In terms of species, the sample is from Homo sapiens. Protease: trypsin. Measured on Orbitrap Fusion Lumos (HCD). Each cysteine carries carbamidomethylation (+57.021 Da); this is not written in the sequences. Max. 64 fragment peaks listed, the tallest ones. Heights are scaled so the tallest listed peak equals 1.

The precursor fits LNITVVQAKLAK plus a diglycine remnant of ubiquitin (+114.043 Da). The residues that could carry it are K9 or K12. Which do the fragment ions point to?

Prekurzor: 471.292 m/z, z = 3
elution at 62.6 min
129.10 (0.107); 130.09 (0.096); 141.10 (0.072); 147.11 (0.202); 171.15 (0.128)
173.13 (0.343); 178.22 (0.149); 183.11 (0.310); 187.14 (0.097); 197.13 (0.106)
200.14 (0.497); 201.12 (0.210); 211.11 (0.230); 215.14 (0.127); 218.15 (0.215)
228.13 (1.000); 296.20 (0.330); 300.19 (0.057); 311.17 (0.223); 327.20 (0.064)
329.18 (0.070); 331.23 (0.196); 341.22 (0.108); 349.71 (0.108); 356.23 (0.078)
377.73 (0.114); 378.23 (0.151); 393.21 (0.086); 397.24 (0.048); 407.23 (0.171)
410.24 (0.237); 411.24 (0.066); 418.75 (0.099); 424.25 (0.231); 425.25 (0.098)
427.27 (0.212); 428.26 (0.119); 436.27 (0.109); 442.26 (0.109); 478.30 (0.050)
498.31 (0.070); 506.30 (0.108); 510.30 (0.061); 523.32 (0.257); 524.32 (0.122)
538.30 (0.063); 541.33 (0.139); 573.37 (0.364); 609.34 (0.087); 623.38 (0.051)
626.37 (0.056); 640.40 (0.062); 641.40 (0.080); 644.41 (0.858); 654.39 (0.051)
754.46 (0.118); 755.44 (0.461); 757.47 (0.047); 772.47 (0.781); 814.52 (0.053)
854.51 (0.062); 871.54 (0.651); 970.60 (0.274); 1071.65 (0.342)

The modification sits at K9, so the peptide is LNITVVQAK(gg)LAK. y1 at 147.11, y2 at 218.15 and y3 at 331.23 will fit K9 but will not fit K12.

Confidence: firm, 99%
Fragment annotation:
- 129.10: y1-18
- 130.09: y1-17
- 147.11: y1
- 187.14: internal-IT-28
- 197.13: internal-IT-18
- 200.14: a2
- 201.12: y2-17
- 211.11: b2-17
- 215.14: internal-IT
- 218.15: y2
- 228.13: b2
- 300.19: internal-TVV
- 311.17: internal-NIT-18
- 327.20: internal-VVQ
- 329.18: internal-NIT
- 331.23: y3
- 341.22: b3
- 356.23: internal-K(gg)L
- 378.23: y6-17^2+
- 424.25: b4-18
- 425.25: b4-17
- 427.27: internal-AK(gg)L
- 436.27: y7^2+
- 442.26: b4
- 498.31: internal-AK(gg)LA
- 523.32: b5-18
- 541.33: b5
- 573.37: y4
- 623.38: b6-17
- 640.40: b6
- 644.41: y5
- 755.44: y6-17
- 772.47: y6
- 854.51: y7-17
- 871.54: y7
- 970.60: y8
- 1071.65: y9